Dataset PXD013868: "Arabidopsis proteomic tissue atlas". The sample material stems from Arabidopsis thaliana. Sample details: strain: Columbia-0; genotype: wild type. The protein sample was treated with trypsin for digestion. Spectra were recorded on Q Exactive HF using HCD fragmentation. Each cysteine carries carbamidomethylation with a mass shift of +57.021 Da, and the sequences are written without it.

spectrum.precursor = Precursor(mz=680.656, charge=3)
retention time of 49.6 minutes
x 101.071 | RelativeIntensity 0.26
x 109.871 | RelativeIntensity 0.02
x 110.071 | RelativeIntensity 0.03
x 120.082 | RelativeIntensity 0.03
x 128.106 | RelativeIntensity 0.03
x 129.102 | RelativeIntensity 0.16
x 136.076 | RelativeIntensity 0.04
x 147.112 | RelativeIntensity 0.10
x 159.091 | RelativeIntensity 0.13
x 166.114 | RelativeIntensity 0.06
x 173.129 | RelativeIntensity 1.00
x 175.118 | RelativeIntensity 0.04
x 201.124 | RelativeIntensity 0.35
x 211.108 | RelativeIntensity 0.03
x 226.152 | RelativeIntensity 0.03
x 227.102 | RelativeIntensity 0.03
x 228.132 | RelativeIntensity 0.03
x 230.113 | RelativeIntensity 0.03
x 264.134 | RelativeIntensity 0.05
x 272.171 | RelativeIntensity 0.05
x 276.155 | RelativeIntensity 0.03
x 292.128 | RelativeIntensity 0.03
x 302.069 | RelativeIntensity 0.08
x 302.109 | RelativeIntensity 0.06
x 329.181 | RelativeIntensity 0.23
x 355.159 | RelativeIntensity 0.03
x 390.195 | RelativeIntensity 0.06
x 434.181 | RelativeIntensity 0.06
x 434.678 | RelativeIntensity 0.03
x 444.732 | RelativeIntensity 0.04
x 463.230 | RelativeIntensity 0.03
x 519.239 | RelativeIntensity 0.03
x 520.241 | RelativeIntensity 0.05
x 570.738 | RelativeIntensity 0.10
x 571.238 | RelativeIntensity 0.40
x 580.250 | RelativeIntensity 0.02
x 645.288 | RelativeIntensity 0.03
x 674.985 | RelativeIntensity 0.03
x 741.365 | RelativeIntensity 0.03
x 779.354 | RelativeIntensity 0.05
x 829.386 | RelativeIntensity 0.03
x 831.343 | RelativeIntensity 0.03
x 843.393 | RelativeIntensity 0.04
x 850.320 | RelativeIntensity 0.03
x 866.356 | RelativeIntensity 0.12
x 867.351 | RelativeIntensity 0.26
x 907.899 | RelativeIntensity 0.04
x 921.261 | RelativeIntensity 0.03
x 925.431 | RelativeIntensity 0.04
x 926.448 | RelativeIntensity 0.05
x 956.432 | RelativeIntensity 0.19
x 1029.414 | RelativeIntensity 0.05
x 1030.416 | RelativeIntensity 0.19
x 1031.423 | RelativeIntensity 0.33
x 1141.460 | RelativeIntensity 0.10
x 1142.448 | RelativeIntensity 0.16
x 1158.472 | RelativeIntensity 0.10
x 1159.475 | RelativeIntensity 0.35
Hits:
1. KPEQPMYYDEGLEERR (0.90)
Chemical formula: C88H134N24O30S
Matched intensity: 14%
Backbone bonds with an ion: 8 of 15
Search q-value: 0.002
Precursor neutral mass: 2038.946 Da
Labelled peaks:
x 101.071 | RelativeIntensity 0.26 | ion Imm-Q
x 109.871 | RelativeIntensity 0.02 | ion unknown
x 110.071 | RelativeIntensity 0.03 | ion unknown
x 120.082 | RelativeIntensity 0.03 | ion unknown
x 128.106 | RelativeIntensity 0.03 | ion unknown
x 129.102 | RelativeIntensity 0.16 | ion unknown
x 136.076 | RelativeIntensity 0.04 | ion Imm-Y
x 147.112 | RelativeIntensity 0.10 | ion unknown
x 159.091 | RelativeIntensity 0.13 | ion unknown
x 166.114 | RelativeIntensity 0.06 | ion y2²⁺
x 173.129 | RelativeIntensity 1.00 | ion unknown
x 175.118 | RelativeIntensity 0.04 | ion y1
x 201.124 | RelativeIntensity 0.35 | ion unknown
x 211.108 | RelativeIntensity 0.03 | ion unknown
x 226.152 | RelativeIntensity 0.03 | ion b2
x 227.102 | RelativeIntensity 0.03 | ion unknown
x 228.132 | RelativeIntensity 0.03 | ion unknown
x 230.113 | RelativeIntensity 0.03 | ion unknown
x 264.134 | RelativeIntensity 0.05 | ion unknown
x 272.171 | RelativeIntensity 0.05 | ion unknown
x 276.155 | RelativeIntensity 0.03 | ion unknown
x 292.128 | RelativeIntensity 0.03 | ion unknown
x 302.069 | RelativeIntensity 0.08 | ion unknown
x 302.109 | RelativeIntensity 0.06 | ion unknown
x 329.181 | RelativeIntensity 0.23 | ion unknown
x 355.159 | RelativeIntensity 0.03 | ion unknown
x 390.195 | RelativeIntensity 0.06 | ion unknown
x 434.181 | RelativeIntensity 0.06 | ion unknown
x 434.678 | RelativeIntensity 0.03 | ion unknown
x 444.732 | RelativeIntensity 0.04 | ion y7²⁺
x 463.230 | RelativeIntensity 0.03 | ion unknown
x 519.239 | RelativeIntensity 0.03 | ion b8²⁺
x 520.241 | RelativeIntensity 0.05 | ion unknown
x 570.738 | RelativeIntensity 0.10 | ion unknown
x 571.238 | RelativeIntensity 0.40 | ion unknown
x 580.250 | RelativeIntensity 0.02 | ion unknown
x 645.288 | RelativeIntensity 0.03 | ion unknown
x 674.985 | RelativeIntensity 0.03 | ion p-NH3³⁺
x 741.365 | RelativeIntensity 0.03 | ion unknown
x 779.354 | RelativeIntensity 0.05 | ion y12²⁺
x 829.386 | RelativeIntensity 0.03 | ion unknown
x 831.343 | RelativeIntensity 0.03 | ion unknown
x 843.393 | RelativeIntensity 0.04 | ion y13²⁺
x 850.320 | RelativeIntensity 0.03 | ion unknown
x 866.356 | RelativeIntensity 0.12 | ion unknown
x 867.351 | RelativeIntensity 0.26 | ion unknown
x 907.899 | RelativeIntensity 0.04 | ion y14²⁺
x 921.261 | RelativeIntensity 0.03 | ion unknown
x 925.431 | RelativeIntensity 0.04 | ion unknown
x 926.448 | RelativeIntensity 0.05 | ion unknown
x 956.432 | RelativeIntensity 0.19 | ion y15²⁺
x 1029.414 | RelativeIntensity 0.05 | ion unknown
x 1030.416 | RelativeIntensity 0.19 | ion unknown
x 1031.423 | RelativeIntensity 0.33 | ion unknown
x 1141.460 | RelativeIntensity 0.10 | ion unknown
x 1142.448 | RelativeIntensity 0.16 | ion unknown
x 1158.472 | RelativeIntensity 0.10 | ion unknown
x 1159.475 | RelativeIntensity 0.35 | ion unknown